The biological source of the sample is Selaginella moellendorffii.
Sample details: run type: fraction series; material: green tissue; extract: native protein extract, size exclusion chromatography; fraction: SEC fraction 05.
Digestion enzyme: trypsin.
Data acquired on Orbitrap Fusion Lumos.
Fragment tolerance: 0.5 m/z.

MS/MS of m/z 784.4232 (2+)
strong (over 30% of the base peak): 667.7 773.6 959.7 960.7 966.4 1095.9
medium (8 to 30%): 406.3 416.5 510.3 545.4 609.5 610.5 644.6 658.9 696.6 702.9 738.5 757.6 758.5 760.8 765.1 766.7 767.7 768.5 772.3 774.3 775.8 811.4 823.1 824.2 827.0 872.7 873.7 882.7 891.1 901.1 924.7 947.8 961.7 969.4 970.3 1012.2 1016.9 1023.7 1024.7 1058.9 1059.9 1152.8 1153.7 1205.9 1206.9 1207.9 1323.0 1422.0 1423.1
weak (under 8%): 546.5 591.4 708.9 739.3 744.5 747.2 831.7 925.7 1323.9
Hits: {"SFQFVSDLVEGLVK": "very strong, 99%"}
PTMs: none | Chemical formula: C73H114N16O22 | Explained intensity: 55% | Bond coverage: 10 of 13 | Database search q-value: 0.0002 | Neutral mass: 1566.832 Da
Ions assigned:
416.5	y4
545.4	y5
644.6	y6
757.6	y7
872.7	y8
959.7	y9
1058.9	y10
1205.9	y11
667.7	y12++
510.3	b4
609.5	b5
696.6	b6
924.7	b8
1023.7	b9
1152.8	b10
1422.0	b13
591.4	b5-H2O
775.8	precursor-H2O++
546.5	y5 M+1
610.5	b5 M+1
758.5	y7 M+1
873.7	y8 M+1
925.7	b8 M+1
960.7	y9 M+1
1024.7	b9 M+1
1059.9	y10 M+1
1153.7	b10 M+1
1206.9	y11 M+1
1423.1	b13 M+1